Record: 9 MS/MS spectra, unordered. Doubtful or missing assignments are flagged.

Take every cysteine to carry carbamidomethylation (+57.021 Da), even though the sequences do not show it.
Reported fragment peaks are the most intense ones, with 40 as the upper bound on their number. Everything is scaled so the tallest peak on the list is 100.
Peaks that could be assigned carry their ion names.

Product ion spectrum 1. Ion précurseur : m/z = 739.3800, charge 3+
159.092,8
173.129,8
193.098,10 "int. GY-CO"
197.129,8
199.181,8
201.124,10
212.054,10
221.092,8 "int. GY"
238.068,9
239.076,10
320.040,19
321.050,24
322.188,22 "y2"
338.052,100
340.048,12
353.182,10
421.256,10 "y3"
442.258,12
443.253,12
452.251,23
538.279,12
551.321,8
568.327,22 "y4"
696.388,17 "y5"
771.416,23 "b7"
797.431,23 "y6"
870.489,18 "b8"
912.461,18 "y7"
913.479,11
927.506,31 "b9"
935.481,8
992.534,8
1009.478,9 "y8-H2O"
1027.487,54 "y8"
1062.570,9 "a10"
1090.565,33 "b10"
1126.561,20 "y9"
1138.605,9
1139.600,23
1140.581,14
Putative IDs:
1. GEPRFIAVGYVDDTQFVRF, probability 99%
Formula: C103H150N26O29 | Explained intensity: 47% | Backbone bonds with an ion: 11 of 18 | Species: Homo sapiens | Precursor neutral mass: 2215.118 Da | Residues whose order the peaks leave open: G1-A7, R18-F19

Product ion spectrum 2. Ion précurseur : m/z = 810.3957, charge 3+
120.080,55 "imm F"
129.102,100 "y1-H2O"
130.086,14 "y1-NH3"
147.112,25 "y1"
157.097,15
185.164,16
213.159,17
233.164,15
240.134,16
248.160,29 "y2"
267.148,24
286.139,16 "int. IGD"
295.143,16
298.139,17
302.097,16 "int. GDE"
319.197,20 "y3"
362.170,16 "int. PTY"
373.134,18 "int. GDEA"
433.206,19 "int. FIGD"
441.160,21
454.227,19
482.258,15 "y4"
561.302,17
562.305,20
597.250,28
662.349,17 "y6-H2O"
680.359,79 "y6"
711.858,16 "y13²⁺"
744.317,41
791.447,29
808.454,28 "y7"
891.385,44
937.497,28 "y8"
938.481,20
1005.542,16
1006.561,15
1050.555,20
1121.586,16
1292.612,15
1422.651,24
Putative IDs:
1. (ac)-VDDLDFFIGDEAIEKPTYATK, probability 90%
Formula: C111H165N23O38 | Explained intensity: 51% | Backbone bonds with an ion: 8 of 20 | Species: Homo sapiens | Precursor neutral mass: 2428.165 Da | Residues whose order the peaks leave open: V1-I8, G9-I13, P16-T17

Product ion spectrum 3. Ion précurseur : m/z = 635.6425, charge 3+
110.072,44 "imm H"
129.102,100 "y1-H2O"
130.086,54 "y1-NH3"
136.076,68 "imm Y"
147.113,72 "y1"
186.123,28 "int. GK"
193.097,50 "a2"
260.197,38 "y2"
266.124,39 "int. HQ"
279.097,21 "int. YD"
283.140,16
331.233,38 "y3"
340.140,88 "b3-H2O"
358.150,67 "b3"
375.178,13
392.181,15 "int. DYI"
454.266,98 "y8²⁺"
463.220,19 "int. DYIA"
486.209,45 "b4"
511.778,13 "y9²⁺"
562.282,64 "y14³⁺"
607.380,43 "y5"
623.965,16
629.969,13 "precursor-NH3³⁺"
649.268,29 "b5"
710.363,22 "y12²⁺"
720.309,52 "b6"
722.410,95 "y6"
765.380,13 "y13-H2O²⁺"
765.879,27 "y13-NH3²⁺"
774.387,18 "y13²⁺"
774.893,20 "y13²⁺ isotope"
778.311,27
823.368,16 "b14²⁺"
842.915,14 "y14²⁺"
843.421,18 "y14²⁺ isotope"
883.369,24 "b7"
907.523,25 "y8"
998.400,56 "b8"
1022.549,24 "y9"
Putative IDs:
1. GYHQYAYDGKDYIALK, probability 99%
Formula: C89H125N21O26 | Explained intensity: 95% | Backbone bonds with an ion: 12 of 15 | Precursor neutral mass: 1903.906 Da | Residues whose order the peaks leave open: G1-Y2, G9-K10, Y12-I13

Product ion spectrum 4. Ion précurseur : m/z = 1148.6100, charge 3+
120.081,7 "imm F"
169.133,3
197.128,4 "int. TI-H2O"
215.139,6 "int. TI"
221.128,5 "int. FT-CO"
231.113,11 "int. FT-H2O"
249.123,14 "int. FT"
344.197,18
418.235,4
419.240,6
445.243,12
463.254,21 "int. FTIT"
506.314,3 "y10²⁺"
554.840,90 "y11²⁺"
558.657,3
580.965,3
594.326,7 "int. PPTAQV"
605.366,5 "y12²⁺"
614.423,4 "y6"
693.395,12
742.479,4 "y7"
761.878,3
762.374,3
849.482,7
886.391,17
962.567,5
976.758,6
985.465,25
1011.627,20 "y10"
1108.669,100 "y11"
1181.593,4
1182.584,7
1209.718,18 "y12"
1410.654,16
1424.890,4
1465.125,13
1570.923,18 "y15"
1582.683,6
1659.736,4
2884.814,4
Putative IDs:
1. PKNFWN(deam)GRWRSEWKFTITPPTAQVVGVLK, probability 45%
2. PKN(deam)FWNGRWRSEWKFTITPPTAQVVGVLK, probability 10%
Precursor neutral mass: 3442.808 Da

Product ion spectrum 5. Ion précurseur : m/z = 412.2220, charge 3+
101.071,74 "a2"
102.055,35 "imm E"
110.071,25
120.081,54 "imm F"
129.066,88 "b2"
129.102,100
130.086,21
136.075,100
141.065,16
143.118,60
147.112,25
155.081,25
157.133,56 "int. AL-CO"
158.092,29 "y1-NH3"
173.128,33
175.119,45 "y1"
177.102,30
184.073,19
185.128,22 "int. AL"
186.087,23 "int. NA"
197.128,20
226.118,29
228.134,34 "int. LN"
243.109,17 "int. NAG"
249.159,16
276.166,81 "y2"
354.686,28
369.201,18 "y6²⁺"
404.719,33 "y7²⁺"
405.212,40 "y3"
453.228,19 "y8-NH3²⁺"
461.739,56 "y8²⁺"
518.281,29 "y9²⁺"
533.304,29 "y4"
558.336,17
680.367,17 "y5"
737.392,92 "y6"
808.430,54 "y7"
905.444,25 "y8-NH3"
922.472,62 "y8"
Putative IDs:
1. AGALNAGFKETR, probability 99%
Formula: C53H87N17O17 | Explained intensity: 65% | Backbone bonds with an ion: 10 of 11 | Species: Homo sapiens | Precursor neutral mass: 1233.644 Da | Residues whose order the peaks leave open: A1-G2

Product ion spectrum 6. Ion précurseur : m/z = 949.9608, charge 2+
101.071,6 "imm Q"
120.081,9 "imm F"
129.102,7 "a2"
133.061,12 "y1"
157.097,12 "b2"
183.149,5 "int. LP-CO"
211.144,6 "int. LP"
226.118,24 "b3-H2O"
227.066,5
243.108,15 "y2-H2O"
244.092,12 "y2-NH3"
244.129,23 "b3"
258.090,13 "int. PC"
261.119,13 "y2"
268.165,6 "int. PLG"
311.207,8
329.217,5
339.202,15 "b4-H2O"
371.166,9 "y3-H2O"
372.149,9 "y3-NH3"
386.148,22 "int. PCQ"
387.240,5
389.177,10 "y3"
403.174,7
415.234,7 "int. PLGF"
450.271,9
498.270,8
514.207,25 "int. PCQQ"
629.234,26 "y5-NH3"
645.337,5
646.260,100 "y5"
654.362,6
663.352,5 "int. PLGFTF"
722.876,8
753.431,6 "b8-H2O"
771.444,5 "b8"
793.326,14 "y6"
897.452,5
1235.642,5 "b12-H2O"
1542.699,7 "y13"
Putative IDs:
1. GVSLPLGFTFSFPCQQN, probability 99%
Formula: C87H127N21O25S | Explained intensity: 86% | Backbone bonds with an ion: 9 of 16 | Species: Homo sapiens | Precursor neutral mass: 1897.907 Da | Residues whose order the peaks leave open: G1-V2, P5-F8, T9-S11, P13-C14

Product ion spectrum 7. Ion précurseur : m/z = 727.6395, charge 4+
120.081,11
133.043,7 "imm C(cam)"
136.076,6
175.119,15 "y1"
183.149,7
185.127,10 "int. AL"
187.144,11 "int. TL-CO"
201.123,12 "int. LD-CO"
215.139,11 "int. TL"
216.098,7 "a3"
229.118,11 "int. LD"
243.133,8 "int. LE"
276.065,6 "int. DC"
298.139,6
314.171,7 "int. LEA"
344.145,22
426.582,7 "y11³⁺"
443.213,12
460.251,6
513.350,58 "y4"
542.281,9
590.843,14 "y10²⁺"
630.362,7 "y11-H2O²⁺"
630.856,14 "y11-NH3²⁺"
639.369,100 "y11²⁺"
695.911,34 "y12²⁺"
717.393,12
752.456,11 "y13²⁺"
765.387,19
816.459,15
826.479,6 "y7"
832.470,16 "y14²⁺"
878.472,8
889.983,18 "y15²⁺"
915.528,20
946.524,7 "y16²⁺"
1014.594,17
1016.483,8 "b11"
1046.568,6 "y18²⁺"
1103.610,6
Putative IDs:
1. GN(deam)ASGTTLLEALDCILPPTRPTDKPLR, probability 60%
2. GNASGTTLLEALDCILPPTRPTDKPLR as its M+1 isotope, probability 25%
Precursor neutral mass: 2906.529 Da

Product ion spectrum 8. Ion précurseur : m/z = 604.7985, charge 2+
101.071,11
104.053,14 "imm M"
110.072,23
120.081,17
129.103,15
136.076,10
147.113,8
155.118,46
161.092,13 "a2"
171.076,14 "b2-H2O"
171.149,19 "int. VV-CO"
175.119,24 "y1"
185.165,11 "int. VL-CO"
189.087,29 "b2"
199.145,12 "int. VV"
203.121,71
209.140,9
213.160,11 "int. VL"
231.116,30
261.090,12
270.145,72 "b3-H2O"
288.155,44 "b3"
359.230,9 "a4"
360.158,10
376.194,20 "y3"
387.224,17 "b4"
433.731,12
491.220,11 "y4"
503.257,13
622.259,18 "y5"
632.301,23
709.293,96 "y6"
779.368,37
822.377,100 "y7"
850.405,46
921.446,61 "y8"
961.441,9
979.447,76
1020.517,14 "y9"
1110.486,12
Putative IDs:
1. TSVVLSMDNSR, probability 99%
Formula: C48H85N15O19S | Explained intensity: 55% | Backbone bonds with an ion: 8 of 10 | Precursor neutral mass: 1207.582 Da | Residues whose order the peaks leave open: T1-S2, N9-S10

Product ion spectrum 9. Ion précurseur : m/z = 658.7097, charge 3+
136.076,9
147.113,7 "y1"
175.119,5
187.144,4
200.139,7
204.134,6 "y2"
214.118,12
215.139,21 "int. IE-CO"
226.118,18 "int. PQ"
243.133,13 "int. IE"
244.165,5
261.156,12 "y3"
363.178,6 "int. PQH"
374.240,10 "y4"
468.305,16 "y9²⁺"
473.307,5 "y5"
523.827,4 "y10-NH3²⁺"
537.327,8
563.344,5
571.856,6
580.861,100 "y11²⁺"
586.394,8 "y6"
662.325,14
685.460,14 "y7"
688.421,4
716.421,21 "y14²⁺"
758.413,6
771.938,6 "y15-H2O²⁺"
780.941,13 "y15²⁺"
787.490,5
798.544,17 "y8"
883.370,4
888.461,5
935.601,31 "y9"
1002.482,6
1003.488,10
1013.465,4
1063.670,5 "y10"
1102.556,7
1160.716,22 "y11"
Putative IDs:
1. GSRIEDGVPQHLVLVLGGK, probability 99%
Formula: C87H148N26O26 | Explained intensity: 74% | Backbone bonds with an ion: 13 of 18 | Species: Homo sapiens | Precursor neutral mass: 1973.107 Da | Residues whose order the peaks leave open: G1-I4, D6-V8

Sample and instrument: Material from Homo sapiens was analysed. Fragmented using HCD.